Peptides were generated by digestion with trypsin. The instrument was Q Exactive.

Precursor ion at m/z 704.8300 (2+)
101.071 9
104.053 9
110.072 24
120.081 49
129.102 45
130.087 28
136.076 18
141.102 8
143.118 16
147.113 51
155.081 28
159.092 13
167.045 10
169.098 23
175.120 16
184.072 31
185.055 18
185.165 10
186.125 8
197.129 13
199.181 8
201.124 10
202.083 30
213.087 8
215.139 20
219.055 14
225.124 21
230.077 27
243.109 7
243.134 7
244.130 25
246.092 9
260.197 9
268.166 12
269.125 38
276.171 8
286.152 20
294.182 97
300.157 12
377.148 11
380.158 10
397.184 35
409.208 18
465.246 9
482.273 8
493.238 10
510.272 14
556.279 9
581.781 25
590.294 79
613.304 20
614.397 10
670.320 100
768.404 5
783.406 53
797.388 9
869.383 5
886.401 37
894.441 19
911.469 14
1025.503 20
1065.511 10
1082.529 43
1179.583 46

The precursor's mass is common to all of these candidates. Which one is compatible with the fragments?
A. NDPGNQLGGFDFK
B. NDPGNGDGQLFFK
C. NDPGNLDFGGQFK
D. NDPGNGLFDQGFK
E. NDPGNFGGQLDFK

A fits best. In terms of matched b and y ions, the counts are 13 for A, 8 for B, 8 for C, 8 for D and 9 for E.

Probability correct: 99%
Fragment matches: y1+ at 147.113, y2+ at 294.182, y3+ at 409.208, y4+ at 556.279, y5+ at 613.304, y6+ at 670.320, y7+ at 783.406, y8+ at 911.469, y9+ at 1025.503, y10+ at 1082.529, y11+ at 1179.583, y11++ at 590.294, b2+ at 230.077, y1-H2O+ at 129.102, y1-NH3+ at 130.087, y2-H2O+ at 276.171, y8-NH3+ at 894.441, y10-NH3+ at 1065.511, y11-NH3++ at 581.781, a2+ at 202.083, int(PG) at 155.081, int(DP) at 213.087, int(NQ) at 243.109, int(PGN) at 269.125, int(GGFD) at 377.148, int(PGNQ) at 397.184, int(PGNQL) at 510.272, Q immonium at 101.071, F immonium at 120.081